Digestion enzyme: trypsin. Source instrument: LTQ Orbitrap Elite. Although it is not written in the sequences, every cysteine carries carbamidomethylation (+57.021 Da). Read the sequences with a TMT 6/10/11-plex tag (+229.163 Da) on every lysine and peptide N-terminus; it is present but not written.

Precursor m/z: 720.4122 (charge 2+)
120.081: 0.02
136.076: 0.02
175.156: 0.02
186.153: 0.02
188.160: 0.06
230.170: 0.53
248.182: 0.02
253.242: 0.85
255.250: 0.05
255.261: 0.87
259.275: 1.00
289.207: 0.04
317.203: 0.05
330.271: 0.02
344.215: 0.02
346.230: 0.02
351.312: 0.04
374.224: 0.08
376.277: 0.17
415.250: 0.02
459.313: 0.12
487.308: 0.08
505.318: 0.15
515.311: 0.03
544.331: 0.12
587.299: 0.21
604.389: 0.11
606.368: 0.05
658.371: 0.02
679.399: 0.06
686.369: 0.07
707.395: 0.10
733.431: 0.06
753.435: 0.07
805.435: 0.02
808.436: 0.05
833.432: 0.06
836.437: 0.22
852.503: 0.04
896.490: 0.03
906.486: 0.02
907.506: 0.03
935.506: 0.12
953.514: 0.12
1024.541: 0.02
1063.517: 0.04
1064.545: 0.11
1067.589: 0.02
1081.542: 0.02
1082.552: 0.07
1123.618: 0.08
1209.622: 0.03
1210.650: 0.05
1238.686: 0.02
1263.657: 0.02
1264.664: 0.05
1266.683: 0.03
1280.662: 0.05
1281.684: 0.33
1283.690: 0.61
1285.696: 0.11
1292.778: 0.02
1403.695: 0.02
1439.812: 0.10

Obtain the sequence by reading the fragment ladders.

At charge 2+, a precursor m/z of 720.4122 gives a neutral mass of 1438.810 Da.

y ions, from the C-terminus, starting at water plus a proton (19.018):
y1 376.277: +357.259 = K(+229.16)
y2 505.318: +129.041 = E
y3 604.389: +99.071 = V
y4 733.431: +129.042 = E
y5 896.490: +163.059 = Y
y6 953.514: +57.024 = G
y8 1123.618: +170.104 = a gap, perhaps A + V, or G + L/I
From the last y ion up to MH+: 316.20 = S with the terminal +229.16

b series (read from the N-terminus; start 1.007, a proton):
b1 317.203: +316.196 = S with the terminal +229.16
b2 374.224: +57.021 = G
b3 487.308: +113.084 = L/I
b4 544.331: +57.023 = G
b5 707.395: +163.064 = Y
b6 836.437: +129.042 = E
b7 935.506: +99.069 = V
b8 1064.545: +129.039 = E
Step from the last b ion to MH+ less water: 357.26 = K(+229.16)

The peptide SGLGYEVEK is the match, with a theoretical mass of 1438.807 Da. The ladders do not distinguish L from I.

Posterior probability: 99%
Interpreted peaks: 136.076 (Imm-Y), 230.170 (tag ion), 289.207 (a1), 317.203 (b1), 346.230 (a2), 374.224 (b2), 376.277 (y1), 459.313 (a3), 487.308 (b3), 505.318 (y2), 544.331 (b4), 604.389 (y3), 679.399 (a5), 707.395 (b5), 733.431 (y4), 808.436 (a6), 836.437 (b6), 896.490 (y5), 907.506 (a7), 935.506 (b7), 953.514 (y6), 1064.545 (b8), 1123.618 (y8), 1439.812 (parent)